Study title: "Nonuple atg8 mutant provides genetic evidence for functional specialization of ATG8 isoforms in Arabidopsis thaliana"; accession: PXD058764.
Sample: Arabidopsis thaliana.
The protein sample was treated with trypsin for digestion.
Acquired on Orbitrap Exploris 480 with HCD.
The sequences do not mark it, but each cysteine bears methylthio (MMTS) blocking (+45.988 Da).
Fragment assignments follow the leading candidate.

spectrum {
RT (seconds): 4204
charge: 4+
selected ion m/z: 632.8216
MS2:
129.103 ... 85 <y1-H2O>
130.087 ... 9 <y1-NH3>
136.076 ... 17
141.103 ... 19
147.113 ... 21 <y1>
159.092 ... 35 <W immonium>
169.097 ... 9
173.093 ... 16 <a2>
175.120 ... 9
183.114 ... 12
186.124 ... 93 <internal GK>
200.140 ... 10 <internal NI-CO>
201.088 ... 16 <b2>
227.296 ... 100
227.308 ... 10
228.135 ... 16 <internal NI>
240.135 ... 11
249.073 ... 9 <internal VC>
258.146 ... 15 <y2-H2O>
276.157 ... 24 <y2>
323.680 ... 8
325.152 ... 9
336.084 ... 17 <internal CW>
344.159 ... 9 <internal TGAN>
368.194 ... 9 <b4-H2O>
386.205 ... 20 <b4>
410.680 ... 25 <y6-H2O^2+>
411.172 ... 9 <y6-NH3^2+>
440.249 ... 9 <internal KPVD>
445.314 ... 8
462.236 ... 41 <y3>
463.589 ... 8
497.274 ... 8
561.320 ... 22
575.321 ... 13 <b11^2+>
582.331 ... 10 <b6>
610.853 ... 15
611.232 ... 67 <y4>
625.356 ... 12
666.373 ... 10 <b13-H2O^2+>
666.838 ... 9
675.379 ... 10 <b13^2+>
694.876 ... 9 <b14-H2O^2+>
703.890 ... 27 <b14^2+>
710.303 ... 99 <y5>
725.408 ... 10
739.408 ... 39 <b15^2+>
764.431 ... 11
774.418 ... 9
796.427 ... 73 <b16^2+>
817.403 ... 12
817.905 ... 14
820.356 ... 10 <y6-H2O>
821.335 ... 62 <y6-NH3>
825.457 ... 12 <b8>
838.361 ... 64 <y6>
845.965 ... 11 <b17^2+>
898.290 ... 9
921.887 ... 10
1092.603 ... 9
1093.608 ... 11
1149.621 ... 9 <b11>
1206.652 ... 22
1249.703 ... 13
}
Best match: AEGKPVDKPNIVTGANVQVCWEK
Estimated confidence: 99%
Modifications: only the fixed ones
Explained intensity: 71%
Backbone bonds with an ion: 15 of 22
Measured neutral mass: 2527.257 Da
Residues the ladder does not order: A1-E2, G3-K4, P5-V6, D7-K8, P9-I11, V12-T13